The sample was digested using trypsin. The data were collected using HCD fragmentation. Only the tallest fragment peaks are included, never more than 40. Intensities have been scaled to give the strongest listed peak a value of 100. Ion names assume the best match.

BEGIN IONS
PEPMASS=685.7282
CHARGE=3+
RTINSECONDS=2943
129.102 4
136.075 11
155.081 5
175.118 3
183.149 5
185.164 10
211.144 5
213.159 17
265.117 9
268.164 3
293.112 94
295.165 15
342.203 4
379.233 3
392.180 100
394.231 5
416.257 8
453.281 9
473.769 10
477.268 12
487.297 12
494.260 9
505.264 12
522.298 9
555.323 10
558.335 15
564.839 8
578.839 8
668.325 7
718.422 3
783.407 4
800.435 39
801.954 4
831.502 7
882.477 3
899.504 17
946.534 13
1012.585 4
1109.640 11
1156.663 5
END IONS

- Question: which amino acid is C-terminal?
  Arginine [R].

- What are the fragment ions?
  y(1) at 175.118, y(4) at 416.257, y(5) at 487.297, y(6) at 558.335, y(8) at 800.435, y(9) at 899.504, y(10) at 1012.585, y(11) at 1109.640, y(11)++ at 555.323, y(16)++ at 801.954, b(2) at 155.081, b(3) at 268.164, b(5) at 453.281, b(8) at 718.422, b(9) at 831.502, b(10) at 946.534, b(10)++ at 473.769, b(11)++ at 522.298, b(12) at 1156.663, b(12)++ at 578.839, y(8)-NH3 at 783.407, y(9)-NH3 at 882.477, int(PPAI) at 379.233, int(PPAID) at 494.260

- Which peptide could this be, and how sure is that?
  1. PGLGKPPAIDPLVNQAAAGLR (0.99)

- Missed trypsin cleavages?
  There are none.

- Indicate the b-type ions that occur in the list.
  b2, b3, b5, b8, b9, b10, b11 and b12.

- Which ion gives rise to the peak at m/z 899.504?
  Ion: y(9). m/z: 899.504. Corresponds to the last 9 residues (VNQAAAGLR), charge 1+.

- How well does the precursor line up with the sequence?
  The mass error is -0.4 ppm, as the calculated m/z is 685.7285.